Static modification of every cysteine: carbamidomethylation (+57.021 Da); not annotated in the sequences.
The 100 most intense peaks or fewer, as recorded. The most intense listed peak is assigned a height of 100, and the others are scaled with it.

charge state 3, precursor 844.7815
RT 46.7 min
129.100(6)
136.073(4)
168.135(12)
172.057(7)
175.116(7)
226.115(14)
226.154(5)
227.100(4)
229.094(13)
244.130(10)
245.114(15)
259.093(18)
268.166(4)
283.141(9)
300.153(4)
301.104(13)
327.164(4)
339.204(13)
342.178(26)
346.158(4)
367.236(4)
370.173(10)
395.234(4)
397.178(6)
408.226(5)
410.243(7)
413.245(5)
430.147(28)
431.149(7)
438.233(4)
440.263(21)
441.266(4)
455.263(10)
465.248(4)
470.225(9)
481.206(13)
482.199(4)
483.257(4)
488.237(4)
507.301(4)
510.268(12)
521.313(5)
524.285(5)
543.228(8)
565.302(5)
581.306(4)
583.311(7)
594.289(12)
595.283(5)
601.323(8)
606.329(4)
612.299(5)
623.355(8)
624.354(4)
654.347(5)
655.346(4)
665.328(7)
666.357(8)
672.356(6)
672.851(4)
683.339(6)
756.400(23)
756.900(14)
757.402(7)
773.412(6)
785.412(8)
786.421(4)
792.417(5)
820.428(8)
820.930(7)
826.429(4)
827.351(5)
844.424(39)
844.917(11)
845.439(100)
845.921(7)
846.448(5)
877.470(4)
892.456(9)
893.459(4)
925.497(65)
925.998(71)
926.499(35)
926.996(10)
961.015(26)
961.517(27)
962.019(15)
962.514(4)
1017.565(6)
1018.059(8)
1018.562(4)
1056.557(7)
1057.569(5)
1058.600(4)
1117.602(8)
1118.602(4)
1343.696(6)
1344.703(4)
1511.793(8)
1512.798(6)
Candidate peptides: {"ESGPQLAPLGAPAPEPKPEPEPPAR": 0.99}
Mods: none
Elemental formula: C113H178N30O36
Calculated monoisotopic mass: 2531.3020 Da
Backbone bonds with an ion: 11 of 24
Source protein: EF-hand domain-containing protein D1 (EFHD1, Q9BUP0)
Location: 21-45
Organism: Homo sapiens
Peptide ends: one end was not made by the enzyme
Peak annotations: y1 +R (175.116) | y4 +PPA (440.263) | y6 +PE (666.357) | y8 +PE (892.456) | y10 +PK (1117.602) | y12 +PE (1343.696) | y12++ (672.356) | y14 +PA (1511.793) | y14++ (756.400) | y16++ +GA (820.428) | y18++ +PL (925.497) | y19++ +A (961.015) | y20++ +L (1017.565) | b6 (612.299) | b7 +A (683.339) | b5-H2O (481.206) | b6-H2O (594.289) | b6-NH3 (595.283) | b7-H2O (665.328) | a7 (655.346) | int PLG (268.166) | int GPQ (283.141) | int PQL (339.204) | int SGPQ (370.173) | int PQLA (410.243) | y4 isotope (441.266) | y14++ isotope (756.900) | y14++ 2nd isotope (757.402) | y16++ isotope (820.930) | y8 isotope (893.459) | y18++ isotope (925.998) | y18++ 2nd isotope (926.499) | y18++ 3rd isotope (926.996) | y19++ isotope (961.517) | y19++ 2nd isotope (962.019) | y19++ 3rd isotope (962.514) | y20++ isotope (1018.059) | y20++ 2nd isotope (1018.562) | y10 isotope (1118.602) | y12 isotope (1344.703) | y14 isotope (1512.798)

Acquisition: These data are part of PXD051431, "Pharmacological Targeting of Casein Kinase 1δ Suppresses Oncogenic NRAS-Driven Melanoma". Sample from Homo sapiens. The sample: strain: SK-MEL-103; material: cells; treatment: bait: FLAG-S-NRAS Q61R; extract: tandem affinity purification (anti-FLAG then S-protein). The proteins had been digested by trypsin. How were the spectra acquired? On Q Exactive, using HCD.